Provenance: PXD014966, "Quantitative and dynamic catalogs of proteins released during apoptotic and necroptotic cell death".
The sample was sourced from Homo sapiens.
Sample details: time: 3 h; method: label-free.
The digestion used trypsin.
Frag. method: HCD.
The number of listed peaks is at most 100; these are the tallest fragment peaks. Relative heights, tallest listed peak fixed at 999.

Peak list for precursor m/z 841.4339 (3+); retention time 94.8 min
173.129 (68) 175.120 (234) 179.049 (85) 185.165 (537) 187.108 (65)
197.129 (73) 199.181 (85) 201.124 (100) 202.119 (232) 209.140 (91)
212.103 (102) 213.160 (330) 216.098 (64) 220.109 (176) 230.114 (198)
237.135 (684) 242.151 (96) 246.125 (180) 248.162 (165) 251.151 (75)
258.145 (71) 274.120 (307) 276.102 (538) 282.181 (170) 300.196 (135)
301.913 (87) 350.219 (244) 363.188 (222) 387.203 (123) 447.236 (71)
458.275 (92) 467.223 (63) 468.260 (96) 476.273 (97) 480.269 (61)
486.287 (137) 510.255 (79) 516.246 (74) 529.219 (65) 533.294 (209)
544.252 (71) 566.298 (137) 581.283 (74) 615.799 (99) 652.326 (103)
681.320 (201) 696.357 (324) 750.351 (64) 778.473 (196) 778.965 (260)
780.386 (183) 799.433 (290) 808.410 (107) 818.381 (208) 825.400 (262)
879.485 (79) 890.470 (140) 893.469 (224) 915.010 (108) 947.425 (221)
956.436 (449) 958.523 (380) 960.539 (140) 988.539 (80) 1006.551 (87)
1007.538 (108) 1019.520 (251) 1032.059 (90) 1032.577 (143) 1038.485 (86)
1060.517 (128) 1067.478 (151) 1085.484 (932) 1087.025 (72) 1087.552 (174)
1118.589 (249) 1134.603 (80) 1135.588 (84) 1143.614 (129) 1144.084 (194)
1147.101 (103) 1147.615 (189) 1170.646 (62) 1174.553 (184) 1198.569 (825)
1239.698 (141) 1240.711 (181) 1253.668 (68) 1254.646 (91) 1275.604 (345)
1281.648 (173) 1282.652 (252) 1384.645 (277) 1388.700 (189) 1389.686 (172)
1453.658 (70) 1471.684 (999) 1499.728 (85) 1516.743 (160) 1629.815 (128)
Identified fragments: y1+ at 175.120; y3+ at 467.223; y4+ at 566.298; y5+ at 681.320; y6+ at 818.381; y7+ at 947.425; y8+ at 1060.517; y9+ at 1174.553; y10+ at 1275.604; y11+ at 1388.700; y12+ at 1516.743; y13+ at 1629.815; y18++ at 1087.025; y20+++ at 808.410; b2+ at 237.135; b3+ at 350.219; b4+ at 510.255; b5+ at 581.283; b6+ at 652.326; b7+ at 780.386; b8+ at 893.469; b8++ at 447.236; b9+ at 1006.551; b10+ at 1134.603; y12-NH3+ at 1499.728; y12-NH3++ at 750.351; b9-H2O+ at 988.539; b18-H2O++ at 1019.520; a2+ at 209.140
Interpretation: VHLC[Carbamidomethyl]AAQLLQLTNLEHDVYER
Confidence: 99%
Other candidates: nothing close
Calculated mass: 2521.2747 Da; Source protein: Histone deacetylase complex subunit SAP130 (SAP130, Q9H0E3); Position in protein: 948-968; Organism: Homo sapiens; Neutral mass: 2521.280 Da
Further peaks fit a co-eluting peptide: IVSWLEMEYGLSEK [z=2] - b2+ at 213.160; y3+ at 363.188; y4+ at 476.273; y5+ at 533.294; y6+ at 696.357; y7+ at 825.400; y8+ at 956.436; y9+ at 1085.484; y10+ at 1198.569; y11+ at 1384.645; y12+ at 1471.684